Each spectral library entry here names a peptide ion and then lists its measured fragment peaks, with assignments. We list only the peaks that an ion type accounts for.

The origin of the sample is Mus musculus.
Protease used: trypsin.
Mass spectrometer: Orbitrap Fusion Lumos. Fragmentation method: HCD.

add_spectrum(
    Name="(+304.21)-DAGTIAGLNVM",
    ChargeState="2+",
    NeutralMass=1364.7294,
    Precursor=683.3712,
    ms2=[(150.0580,7.1,"y1"),(242.1496,6.3,"internal IAG"),(249.1262,8.3,"y2"),(285.1553,11.0,"internal GLN"),(305.2140,16.9,"whole tag"),(356.1923,9.1,"internal AGLN"),(420.2412,13.8,"b1"),(491.2786,8.7,"b2"),(548.2995,11.5,"b3"),(621.3517,9.6,"a4"),(631.3362,37.9,"b4-H2O"),(649.3467,90.4,"b4"),(734.4348,11.4,"a5"),(744.4205,11.8,"b5-H2O"),(762.4303,49.7,"b5"),(833.4674,35.4,"b6"),(872.4797,5.2,"b7-H2O"),(890.4888,100.0,"b7"),(1003.5731,12.1,"b8"),(1117.6177,7.9,"b9")]
)
Reliability: 99%

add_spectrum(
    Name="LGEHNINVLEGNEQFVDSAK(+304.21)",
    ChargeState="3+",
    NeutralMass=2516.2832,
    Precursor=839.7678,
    ms2=[(110.0711,15.0,"imm(H)"),(120.0807,24.0,"imm(F)"),(226.0819,8.9,"internal NE-H2O"),(240.0975,10.7,"internal EQ-H2O"),(243.1335,8.1,"internal LE"),(244.0925,10.4,"internal NE"),(258.1081,9.0,"internal EQ"),(283.1032,12.3,"internal EGN-H2O"),(301.1139,13.6,"internal EGN"),(305.2141,35.5,"whole tag"),(451.3196,100.0,"y1"),(522.3568,40.5,"y2"),(551.2566,27.9,"b5"),(609.3885,55.6,"y3"),(636.3458,10.3,"a6"),(664.3401,23.7,"b6"),(706.4045,11.0,"y4-H2O"),(710.3455,9.1,"b13^2+"),(724.4151,84.4,"y4"),(778.3836,29.0,"b7"),(823.4838,38.4,"y5"),(849.4565,15.4,"a8"),(860.4265,10.7,"b8-NH3"),(877.4516,59.4,"b8"),(970.5522,19.7,"y6"),(990.5354,27.6,"b9"),(1119.5760,16.2,"b10"),(1176.6014,7.6,"b11")]
)
Reliability: 99%